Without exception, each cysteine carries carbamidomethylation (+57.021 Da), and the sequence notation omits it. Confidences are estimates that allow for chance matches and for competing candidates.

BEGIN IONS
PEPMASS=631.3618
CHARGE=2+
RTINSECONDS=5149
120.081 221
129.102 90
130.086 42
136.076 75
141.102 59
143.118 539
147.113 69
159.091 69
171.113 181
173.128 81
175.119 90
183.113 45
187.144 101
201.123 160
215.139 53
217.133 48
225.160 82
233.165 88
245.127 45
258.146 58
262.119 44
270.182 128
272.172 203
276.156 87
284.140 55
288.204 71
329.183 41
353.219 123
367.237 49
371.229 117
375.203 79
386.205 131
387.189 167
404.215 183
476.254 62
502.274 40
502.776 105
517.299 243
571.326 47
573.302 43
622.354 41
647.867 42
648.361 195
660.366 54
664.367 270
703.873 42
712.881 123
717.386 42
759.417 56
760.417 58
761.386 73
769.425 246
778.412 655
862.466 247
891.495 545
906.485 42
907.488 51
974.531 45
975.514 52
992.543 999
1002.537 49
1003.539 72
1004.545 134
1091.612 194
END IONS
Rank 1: GLVTLNFLQEK
Probability: 0.99
PTMs: none
Formula: C58H96N14O17
Error: +1.0 ppm
Protein: Canalicular multispecific organic anion transporter 1 (KIW84_013641, A0A9D5GY39)
Protein positions: 293-303
Residues the ladder does not order: G1-L2
Annotated peaks: {"y1": 147.113, "y2": 276.156, "y3": 404.215, "y4": 517.299, "y5": 664.367, "y6": 778.412, "y7": 891.495, "y8": 992.543, "y9": 1091.612, "b2": 171.113, "b3": 270.182, "b4": 371.229, "y1-H2O": 129.102, "y1-NH3": 130.086, "y2-H2O": 258.146, "y3-H2O": 386.205, "y3-NH3": 387.189, "y6-NH3": 761.386, "y8-H2O": 974.531, "y8-NH3": 975.514, "b4-H2O": 353.219, "a2": 143.118, "prec-H2O(2+)": 622.354, "internal-VT-CO": 173.128, "internal-VT-H2O": 183.113, "internal-TL-CO": 187.144, "internal-VT": 201.123, "internal-TL": 215.139, "internal-NF": 262.119, "internal-TLN": 329.183, "internal-LNF": 375.203, "internal-TLNF": 476.254, "Imm-F": 120.081}

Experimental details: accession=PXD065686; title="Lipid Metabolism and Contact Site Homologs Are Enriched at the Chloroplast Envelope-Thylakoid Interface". The sample was sourced from Lathyrus oleraceus. Conditions of this sample: material: chloroplast membrane fraction; extract: sucrose gradient membrane fraction, in-gel tryptic digest. Digestion: trypsin. Run on Orbitrap Eclipse.